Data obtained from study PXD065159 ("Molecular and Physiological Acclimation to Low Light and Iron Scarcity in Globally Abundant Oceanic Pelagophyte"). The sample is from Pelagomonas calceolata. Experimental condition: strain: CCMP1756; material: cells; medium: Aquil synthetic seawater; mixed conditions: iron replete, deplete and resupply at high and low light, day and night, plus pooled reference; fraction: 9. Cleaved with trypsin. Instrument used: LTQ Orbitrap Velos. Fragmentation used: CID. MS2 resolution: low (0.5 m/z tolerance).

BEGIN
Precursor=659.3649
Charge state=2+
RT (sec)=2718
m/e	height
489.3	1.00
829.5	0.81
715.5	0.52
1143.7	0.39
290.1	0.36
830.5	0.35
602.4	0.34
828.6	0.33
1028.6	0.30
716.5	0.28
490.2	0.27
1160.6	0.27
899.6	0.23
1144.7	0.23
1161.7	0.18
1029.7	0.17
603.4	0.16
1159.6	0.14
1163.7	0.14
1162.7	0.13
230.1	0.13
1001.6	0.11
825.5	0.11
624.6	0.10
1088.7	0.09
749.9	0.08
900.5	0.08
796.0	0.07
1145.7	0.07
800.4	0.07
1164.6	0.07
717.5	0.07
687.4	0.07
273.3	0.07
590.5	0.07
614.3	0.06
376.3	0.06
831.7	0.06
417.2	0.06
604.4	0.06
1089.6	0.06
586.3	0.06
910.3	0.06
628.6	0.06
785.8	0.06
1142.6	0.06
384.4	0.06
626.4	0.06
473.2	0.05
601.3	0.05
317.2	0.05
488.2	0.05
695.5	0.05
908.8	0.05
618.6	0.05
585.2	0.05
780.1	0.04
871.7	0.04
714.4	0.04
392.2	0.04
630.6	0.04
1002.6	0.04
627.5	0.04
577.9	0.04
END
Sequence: (tmt)-SGDIILAEDR
Probability correct: 0.99
Other candidates: none
Modifications: a TMT 6/10/11-plex tag on the N-terminus
Theoretical neutral mass: 1316.7139 Da
Error: +1.0 ppm
Intensity explained: 64%
Bonds covered: 8 of 9
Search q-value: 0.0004
Protein's organism: Pelagomonas calceolata
Precursor neutral mass: 1316.715 Da
Order not shown by the fragments: G2-D3
Assigned peaks:
- y2, 290.1
- y4, 490.2
- y5, 603.4
- y7, 829.5
- y9, 1001.6
- b1, 317.2
- b3, 489.3
- b4, 602.4
- b5, 715.5
- b6, 828.6
- b7, 899.6
- b8, 1028.6
- b9, 1143.7
- y4-17, 473.2
- y5-17, 586.3
- a5, 687.4
- y5 13C, 604.4
- y7 13C, 830.5
- b7 13C, 900.5
- y9 13C, 1002.6
- b8 13C, 1029.7
- b9 13C, 1144.7